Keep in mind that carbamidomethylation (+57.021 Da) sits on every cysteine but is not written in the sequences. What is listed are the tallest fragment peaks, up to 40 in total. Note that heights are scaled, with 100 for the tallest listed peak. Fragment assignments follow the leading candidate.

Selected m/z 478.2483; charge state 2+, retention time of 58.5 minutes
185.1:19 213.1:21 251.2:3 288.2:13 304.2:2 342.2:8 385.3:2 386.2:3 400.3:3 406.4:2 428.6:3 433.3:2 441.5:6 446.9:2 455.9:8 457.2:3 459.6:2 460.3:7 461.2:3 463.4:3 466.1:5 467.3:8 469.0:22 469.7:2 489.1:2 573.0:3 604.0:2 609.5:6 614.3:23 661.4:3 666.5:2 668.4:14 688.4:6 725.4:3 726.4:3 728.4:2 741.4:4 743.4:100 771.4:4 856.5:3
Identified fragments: {"304.2": "y2", "467.3": "y3", "614.3": "y4", "743.4": "y5", "856.5": "y6", "213.1": "b2", "342.2": "b3", "489.1": "b4", "725.4": "y5-H2O", "185.1": "a2", "469.0": "prec-H2O 2+"}
Shortlist:
1. VIEFYER [0.99]
Molecular formula: C45H66N10O13
Explained intensity: 64%
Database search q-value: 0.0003
Source protein: Aryl-phospho-beta-D-glucosidase BglH (bglH, P40740)
Species: Bacillus subtilis
Measured neutral mass: 954.482 Da

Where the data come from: This sample is of Bacillus subtilis subsp. subtilis str. 168 origin. Sample conditions: strain: 168 trp+; material: cells; extract: trypsin digest; method: LTQ Orbitrap Elite, CID. The peptides result from digestion with trypsin. The technique used to fragment the peptides was CID. Fragment masses are of low resolution, good to about 0.5 m/z.